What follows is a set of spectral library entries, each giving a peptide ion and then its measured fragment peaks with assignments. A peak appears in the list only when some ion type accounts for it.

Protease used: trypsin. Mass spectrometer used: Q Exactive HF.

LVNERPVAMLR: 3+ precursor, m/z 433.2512
[102.055, 6] imm. E
[104.052, 5] imm. M
[112.086, 6] imm. R-NH3
[158.091, 5] y1-NH3
[175.118, 34] y1
[185.164, 51] a2
[213.159, 7] b2
[271.175, 6] y2-NH3
[288.201, 4] y2
[400.195, 5] internal-NER
[419.243, 3] y3
[421.753, 14] y7++
[486.272, 11] y8++
[490.280, 7] y4
[534.782, 15] y9-NH3++
[543.296, 100] y9++
[584.317, 3] y10-NH3++
[592.829, 56] y10++
[686.399, 30] y6
[825.465, 5] y7-NH3
Certainty: 99%